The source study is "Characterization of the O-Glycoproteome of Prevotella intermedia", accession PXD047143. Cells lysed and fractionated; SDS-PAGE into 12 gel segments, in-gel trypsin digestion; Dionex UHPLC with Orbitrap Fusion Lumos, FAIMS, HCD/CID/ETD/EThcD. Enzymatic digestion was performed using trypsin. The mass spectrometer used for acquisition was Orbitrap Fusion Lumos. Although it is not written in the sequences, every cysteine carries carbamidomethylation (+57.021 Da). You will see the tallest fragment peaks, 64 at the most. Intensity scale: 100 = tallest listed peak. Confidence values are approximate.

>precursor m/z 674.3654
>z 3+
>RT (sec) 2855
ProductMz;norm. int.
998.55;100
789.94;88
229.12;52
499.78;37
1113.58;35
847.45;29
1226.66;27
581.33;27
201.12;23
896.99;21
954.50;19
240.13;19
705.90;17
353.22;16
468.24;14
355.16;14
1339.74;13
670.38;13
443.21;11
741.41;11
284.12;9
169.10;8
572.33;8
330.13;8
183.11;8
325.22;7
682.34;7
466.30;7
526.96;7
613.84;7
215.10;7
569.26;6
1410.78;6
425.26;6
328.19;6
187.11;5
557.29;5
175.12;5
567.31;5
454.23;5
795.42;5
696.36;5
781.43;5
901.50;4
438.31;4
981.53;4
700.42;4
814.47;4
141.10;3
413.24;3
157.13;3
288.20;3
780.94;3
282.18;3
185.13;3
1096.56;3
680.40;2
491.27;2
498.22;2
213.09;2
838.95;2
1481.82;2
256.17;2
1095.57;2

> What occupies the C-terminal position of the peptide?
R, arginine.

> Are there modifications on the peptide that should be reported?
No reportable modification.

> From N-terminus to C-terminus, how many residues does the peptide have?
A total of 18 residues.

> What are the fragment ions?
175.12,y1 +R
288.20,y2 +L
425.26,y3 +H
572.33,y4 +F
700.42,y5 +K
814.47,y6 +N
901.50,y7 +S
998.55,y8 +P
499.78,y8 2+
1113.58,y9 +D
557.29,y9 2+
1226.66,y10 +L
613.84,y10 2+
1339.74,y11 +L
670.38,y11 2+
1410.78,y12 +A
705.90,y12 2+
1481.82,y13 +A
741.41,y13 2+
789.94,y14 2+ +P
847.45,y15 2+ +D
896.99,y16 2+ +V
954.50,y17 2+ +D
229.12,b2 +ID
328.19,b3 +V
443.21,b4 +D
682.34,b7 +PAA
795.42,b8 +L
981.53,y8-NH3
491.27,y8-NH3 2+
1095.57,y9-H2O
1096.56,y9-NH3
780.94,y14-H2O 2+
781.43,y14-NH3 2+
838.95,y15-NH3 2+
201.12,a2
141.10,int(PA-CO)
157.13,int(AL-CO)
169.10,int(PA)
185.13,int(AL)
187.11,int(DV-CO)
213.09,int(DP)
215.10,int(DV)
240.13,int(PAA)
256.17,int(AAL)
284.12,int(DPA)
330.13,int(DVD)
353.22,int(PAAL)
355.16,int(DPAA)
413.24,int(ALLD)
466.30,int(PAALL)
581.33,int(PAALLD)

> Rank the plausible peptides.
IDVDPAALLDPSNKFHLR
Confidence in the match: near certain, 99%

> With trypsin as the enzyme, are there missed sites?
The number of missed sites is 1: after K14.